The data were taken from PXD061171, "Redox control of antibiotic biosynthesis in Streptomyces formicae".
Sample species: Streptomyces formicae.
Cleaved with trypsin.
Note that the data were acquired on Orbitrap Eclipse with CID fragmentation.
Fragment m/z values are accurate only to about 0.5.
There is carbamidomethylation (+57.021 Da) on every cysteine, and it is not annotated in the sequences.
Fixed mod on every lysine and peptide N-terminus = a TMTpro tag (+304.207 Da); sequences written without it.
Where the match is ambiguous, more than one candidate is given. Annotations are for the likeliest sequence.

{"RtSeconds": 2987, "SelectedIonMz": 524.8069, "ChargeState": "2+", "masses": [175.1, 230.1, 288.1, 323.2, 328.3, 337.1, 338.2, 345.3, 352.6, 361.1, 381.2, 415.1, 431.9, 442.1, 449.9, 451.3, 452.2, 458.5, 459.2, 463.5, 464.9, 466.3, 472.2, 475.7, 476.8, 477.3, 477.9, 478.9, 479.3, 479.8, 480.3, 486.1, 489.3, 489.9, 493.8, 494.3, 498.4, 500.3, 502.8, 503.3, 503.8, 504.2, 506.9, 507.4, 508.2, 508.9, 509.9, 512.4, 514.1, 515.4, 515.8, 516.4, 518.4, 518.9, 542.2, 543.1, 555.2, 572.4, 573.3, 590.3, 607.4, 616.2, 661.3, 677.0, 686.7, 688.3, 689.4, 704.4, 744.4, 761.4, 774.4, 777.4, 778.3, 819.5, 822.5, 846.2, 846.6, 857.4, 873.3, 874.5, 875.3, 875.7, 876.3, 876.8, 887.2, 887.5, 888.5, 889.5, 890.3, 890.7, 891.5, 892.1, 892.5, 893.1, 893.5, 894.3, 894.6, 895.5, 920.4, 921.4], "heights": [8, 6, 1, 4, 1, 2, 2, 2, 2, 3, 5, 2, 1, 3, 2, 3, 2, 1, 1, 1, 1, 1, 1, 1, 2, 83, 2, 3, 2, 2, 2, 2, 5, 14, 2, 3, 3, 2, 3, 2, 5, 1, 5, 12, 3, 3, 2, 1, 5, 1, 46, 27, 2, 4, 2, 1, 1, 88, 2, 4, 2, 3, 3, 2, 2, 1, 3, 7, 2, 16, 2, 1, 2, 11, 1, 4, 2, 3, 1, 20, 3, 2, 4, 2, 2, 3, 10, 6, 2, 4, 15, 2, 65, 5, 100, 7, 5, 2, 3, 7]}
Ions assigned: 175.1 = y1, 572.4 = y5, 477.3 = b2, 590.3 = b3, 704.4 = b4, 761.4 = b5, 874.5 = b6, 744.4 = b5-NH3, 857.4 = b6-NH3, 515.8 = p-H2O++, 573.3 = y5 iso1, 875.3 = b6 iso1
Best candidate: GDLNGLR
Confidence: fairly confident
Mods: only the fixed ones
Protein: MucB/RseB N-terminal domain-containing protein (KY5_4729, A0A291QE18)
Residues: 328-334
Residues the ladder does not order: G1-D2